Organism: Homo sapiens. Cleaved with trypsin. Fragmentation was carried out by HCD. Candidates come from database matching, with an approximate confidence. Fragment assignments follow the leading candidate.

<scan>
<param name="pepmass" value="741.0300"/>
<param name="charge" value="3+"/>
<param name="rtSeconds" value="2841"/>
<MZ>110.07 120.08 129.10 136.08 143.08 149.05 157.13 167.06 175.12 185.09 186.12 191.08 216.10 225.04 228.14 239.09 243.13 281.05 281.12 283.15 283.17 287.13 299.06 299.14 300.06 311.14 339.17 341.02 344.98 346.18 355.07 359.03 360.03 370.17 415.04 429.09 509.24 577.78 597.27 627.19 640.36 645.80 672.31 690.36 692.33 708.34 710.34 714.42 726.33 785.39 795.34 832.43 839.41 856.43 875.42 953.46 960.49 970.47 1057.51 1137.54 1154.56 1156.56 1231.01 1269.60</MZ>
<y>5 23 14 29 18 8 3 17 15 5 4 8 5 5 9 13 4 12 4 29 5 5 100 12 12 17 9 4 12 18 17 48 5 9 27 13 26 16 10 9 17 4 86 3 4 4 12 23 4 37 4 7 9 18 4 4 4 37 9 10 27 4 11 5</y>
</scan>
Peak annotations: 175.12 is y1; 346.18 is y3; 509.24 is y4; 672.31 is y5; 785.39 is y6; 856.43 is y7; 970.47 is y8; 1057.51 is y9; 1154.56 is y10; 577.78 is y10^2; 311.14 is b2; 597.27 is b5; 710.34 is b6; 953.46 is y8-NH3; 1137.54 is y10-NH3; 692.33 is b6-H2O; 283.15 is a2; 370.17 is a3; 185.09 is int. PS; 216.10 is int. SQ; 228.14 is int. LN; 243.13 is int. IE; 281.12 is int. NPS-H2O; 287.13 is int. SQA; 299.14 is int. NPS; 120.08 is F immonium; 136.08 is Y immonium
Sequences that fit:
- FYSQAIELNPSNAIYYGNR isolated at M+1 (0.85)
Modifications: none; Matched intensity: 50%; Bonds covered: 12 of 18; Protein: Serine/threonine-protein phosphatase 5 (PPP5C, P53041); Position in protein: 50-68; Organism: Homo sapiens; Measured neutral mass: 2220.068 Da (M+1 peak)